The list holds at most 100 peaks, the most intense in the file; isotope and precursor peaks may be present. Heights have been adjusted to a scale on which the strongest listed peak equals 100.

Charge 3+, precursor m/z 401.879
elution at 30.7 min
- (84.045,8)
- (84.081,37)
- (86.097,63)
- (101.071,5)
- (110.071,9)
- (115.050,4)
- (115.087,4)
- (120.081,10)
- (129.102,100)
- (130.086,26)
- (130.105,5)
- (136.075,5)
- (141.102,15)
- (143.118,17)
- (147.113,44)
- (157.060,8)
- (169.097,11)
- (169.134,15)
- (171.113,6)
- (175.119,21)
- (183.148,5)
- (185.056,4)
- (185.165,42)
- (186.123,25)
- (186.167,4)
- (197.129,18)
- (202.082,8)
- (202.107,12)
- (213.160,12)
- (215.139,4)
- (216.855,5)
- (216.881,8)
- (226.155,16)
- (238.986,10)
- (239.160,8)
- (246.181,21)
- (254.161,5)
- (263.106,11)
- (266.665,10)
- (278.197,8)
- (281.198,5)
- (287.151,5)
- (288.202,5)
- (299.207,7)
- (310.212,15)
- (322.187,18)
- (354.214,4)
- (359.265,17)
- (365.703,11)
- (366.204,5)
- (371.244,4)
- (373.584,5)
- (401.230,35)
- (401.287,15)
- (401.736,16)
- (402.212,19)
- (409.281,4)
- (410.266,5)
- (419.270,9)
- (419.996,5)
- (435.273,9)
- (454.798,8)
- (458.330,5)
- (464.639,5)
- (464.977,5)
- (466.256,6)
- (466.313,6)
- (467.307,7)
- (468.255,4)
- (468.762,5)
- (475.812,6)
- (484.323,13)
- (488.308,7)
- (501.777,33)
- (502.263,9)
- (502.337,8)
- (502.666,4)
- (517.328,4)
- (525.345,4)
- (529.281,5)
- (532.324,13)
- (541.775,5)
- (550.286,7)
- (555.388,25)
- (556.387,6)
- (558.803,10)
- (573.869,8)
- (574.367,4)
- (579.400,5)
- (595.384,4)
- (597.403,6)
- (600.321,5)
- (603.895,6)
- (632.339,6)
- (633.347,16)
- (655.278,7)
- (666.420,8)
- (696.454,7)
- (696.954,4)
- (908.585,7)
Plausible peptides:
- SNAERNPLFR (secure, 99%)
Modifications: none | Intensity explained: 19% | Backbone bonds with an ion: 7 of 9 | Source protein: Tripartite motif-containing 12C (Trim12c, D3Z3L3) | Residues: 381-390 | Order not shown by the fragments: E4-N6
Interpreted peaks:
m/z 175.12: y1
m/z 322.19: y2
m/z 435.27: y3
m/z 532.32: y4
m/z 266.67: y4^2
m/z 466.26: y7^2
m/z 501.78: y8^2
m/z 558.80: y9^2
m/z 202.08: b2
m/z 550.29: y9-NH3^2
m/z 185.06: b2-NH3
m/z 655.28: b6-NH3
m/z 84.05: Imm-E-H2O
m/z 86.10: Imm-L/I
m/z 120.08: Imm-F

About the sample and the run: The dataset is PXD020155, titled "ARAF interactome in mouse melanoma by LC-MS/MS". Organism: Mus musculus. Peptides were generated by digestion with trypsin. Peptides were fragmented with HCD and the spectra were recorded on Q Exactive HF-X.